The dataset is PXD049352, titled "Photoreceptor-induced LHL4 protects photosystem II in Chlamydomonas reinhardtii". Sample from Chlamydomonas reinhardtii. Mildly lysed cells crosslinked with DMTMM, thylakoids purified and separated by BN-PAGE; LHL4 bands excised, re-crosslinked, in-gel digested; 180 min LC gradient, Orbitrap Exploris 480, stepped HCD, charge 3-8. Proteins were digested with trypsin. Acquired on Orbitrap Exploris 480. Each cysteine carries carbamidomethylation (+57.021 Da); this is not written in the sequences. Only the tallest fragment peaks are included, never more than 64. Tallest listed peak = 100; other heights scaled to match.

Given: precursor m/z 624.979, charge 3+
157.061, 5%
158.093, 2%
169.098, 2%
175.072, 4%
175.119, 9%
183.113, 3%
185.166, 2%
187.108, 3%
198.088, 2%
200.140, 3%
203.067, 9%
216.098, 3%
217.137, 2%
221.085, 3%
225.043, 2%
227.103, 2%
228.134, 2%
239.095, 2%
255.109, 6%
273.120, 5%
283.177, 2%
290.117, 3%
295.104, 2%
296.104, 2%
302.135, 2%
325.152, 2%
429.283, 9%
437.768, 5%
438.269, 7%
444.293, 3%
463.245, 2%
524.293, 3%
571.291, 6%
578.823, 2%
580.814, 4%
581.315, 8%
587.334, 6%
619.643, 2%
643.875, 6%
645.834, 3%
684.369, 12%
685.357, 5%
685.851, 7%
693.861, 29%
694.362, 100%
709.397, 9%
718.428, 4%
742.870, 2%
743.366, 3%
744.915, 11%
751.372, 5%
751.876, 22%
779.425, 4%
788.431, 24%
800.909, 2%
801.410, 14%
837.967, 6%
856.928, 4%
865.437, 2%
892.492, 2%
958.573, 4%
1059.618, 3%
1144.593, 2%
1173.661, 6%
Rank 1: GSQVDPENGDRPFVLSR
Assignment confidence: probable
Modified residues: none | Chemical formula: C79H125N25O28 | From protein: Glucosidase II subunit alpha (CHLRE_03g190500v5, A0A2K3DYA8) | Location: 532-548 | Organism: Chlamydomonas reinhardtii | Observed mass: 1871.915 Da
Labelled peaks:
693.861,y12++
175.119,y1
255.109,b3-H2O
751.372,y13++
437.768,y7++
273.120,b3
718.428,y6
580.814,y10++
800.909,y14++
158.093,y1-NH3